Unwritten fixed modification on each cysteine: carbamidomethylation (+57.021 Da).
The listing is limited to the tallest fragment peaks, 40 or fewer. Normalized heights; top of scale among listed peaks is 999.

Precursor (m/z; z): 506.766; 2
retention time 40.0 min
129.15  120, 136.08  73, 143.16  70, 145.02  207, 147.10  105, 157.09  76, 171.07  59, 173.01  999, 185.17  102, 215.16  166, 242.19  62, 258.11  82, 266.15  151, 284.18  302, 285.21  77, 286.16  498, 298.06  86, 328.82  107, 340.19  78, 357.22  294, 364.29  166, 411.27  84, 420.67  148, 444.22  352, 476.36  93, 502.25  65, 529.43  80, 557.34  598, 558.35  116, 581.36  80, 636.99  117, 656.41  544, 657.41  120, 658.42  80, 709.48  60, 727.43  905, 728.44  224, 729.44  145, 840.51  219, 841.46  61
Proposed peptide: [+43.0058]-EIAVLCHK 0.90
Modifications: carbamylation on the N-terminus
Formula: C43H73N13O13S
Share of listed intensity explained: 81%
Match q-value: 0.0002
Measured neutral mass: 1011.517 Da
Assigned peaks:
m/z 173.01: b1
m/z 727.43: y6
m/z 557.34: y4
m/z 656.41: y5
m/z 286.16: b2
m/z 444.22: y3
m/z 284.18: y2
m/z 357.22: b3
m/z 728.44: y6 M+1
m/z 840.51: y7
m/z 145.02: a1
m/z 364.29: y6^2+
m/z 266.15: y2-H2O
m/z 729.44: b6
m/z 657.41: y5 M+1
m/z 129.15: y1-H2O
m/z 558.35: y4 M+1
m/z 328.82: y5^2+
m/z 147.10: y1
m/z 258.11: a2
m/z 340.19: b3-NH3
m/z 841.46: y7 M+1
m/z 709.48: y6-H2O

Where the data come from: Organism(s): Mus musculus. The study tested whether faecal microbiota transplant from aged donor mice into antibiotic-treated young adult recipients alters the hippocampus, comparing recipients of aged-donor and age-matched adult-donor microbiota. Label-free quantitative proteomics was applied to recipient hippocampus tissue. The proteins were cleaved with trypsin. Data were collected with HCD fragmentation on Orbitrap Fusion ETD. Fragment m/z values are accurate only to about 0.5.